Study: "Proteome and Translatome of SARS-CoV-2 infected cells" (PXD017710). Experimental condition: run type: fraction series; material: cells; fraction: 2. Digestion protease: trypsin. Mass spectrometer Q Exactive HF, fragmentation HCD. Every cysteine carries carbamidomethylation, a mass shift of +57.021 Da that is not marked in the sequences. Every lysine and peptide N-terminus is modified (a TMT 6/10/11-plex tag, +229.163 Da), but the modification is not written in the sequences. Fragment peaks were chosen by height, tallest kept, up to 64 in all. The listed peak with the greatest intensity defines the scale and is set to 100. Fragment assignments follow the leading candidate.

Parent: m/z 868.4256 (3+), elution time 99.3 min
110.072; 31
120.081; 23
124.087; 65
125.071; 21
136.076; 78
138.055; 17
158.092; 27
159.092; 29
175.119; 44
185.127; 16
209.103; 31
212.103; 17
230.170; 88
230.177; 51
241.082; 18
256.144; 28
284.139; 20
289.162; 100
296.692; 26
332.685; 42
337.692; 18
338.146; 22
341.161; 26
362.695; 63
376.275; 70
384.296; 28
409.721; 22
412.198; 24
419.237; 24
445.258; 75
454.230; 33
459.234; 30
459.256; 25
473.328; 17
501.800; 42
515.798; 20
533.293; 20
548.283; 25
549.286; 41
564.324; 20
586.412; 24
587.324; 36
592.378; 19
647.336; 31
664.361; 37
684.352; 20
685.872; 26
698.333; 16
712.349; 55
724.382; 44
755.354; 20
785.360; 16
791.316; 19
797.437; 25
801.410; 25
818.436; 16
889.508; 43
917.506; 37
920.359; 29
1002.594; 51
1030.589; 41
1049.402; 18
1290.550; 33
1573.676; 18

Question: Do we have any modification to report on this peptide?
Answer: No, none.

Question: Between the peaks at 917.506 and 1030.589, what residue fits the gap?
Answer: Taking the difference yields 113.083, in agreement with leucine or isoleucine (L/I), residue mass 113.084.

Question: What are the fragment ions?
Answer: 136.076 (imm Y); 158.092 (y1-NH3+); 159.092 (imm W); 175.119 (y1+); 230.170 (whole tag); 289.162 (y3+); 332.685 (b3++); 341.161 (internal PWG); 409.721 (b5++); 412.198 (internal PWGA); 459.256 (b6++); 515.798 (b7++); 564.324 (b8++); 647.336 (b3-NH3+); 664.361 (b3+); 685.872 (b10++); 791.316 (y7+); 801.410 (b5-NH3+); 818.436 (b5+); 889.508 (a6+); 917.506 (b6+); 920.359 (y8+); 1002.594 (a7+); 1030.589 (b7+); 1049.402 (y9+); 1290.550 (y12+); 1573.676 (y14+)

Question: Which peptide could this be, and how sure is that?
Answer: YRDPGVLPWGALEEEEEDGGR (0.99)

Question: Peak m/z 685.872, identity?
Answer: m/z 685.872 is assigned as b10++, that is, the first 10 residues (YRDPGVLPWG), charge 2+.